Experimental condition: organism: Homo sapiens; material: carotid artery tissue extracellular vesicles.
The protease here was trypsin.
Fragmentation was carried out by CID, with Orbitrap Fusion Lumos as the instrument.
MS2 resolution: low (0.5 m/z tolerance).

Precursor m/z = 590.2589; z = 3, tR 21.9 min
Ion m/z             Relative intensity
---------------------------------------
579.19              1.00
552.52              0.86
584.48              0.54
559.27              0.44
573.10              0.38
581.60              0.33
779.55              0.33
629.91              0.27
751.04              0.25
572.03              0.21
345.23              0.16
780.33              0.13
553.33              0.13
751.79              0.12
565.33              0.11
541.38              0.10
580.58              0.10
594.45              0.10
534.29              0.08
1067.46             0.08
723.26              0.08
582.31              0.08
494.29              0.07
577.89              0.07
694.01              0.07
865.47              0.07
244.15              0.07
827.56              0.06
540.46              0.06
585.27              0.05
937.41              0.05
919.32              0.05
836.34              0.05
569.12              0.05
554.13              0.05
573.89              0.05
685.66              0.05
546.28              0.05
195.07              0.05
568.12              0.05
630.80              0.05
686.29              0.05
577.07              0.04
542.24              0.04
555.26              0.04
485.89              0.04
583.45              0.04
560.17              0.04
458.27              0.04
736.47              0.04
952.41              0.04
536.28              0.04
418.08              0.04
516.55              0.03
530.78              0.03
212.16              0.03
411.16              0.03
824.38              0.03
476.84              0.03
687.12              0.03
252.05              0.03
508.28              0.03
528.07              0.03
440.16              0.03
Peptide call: NPGNQAAYEHFETM[Dioxidation]K
Match confidence: 85%
Could also be: none found
Modifications: dioxidation on M14
Chemical formula: C75H109N21O27S
Share of listed intensity explained: 37%
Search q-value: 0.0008
Matched peaks:
- 195.07: b2-NH3
- 212.16: b2
- 252.05: b3-NH3
- 411.16: y3
- 494.29: b5-NH3
- 552.52: y14^3
- 565.33: b6-NH3
- 582.31: b6
- 583.45: b6 13C
- 584.48: p-H2O^3
- 594.45: y9^2
- 629.91: y10^2
- 694.01: y11^2
- 751.04: y12^2
- 779.55: y13^2
- 824.38: y6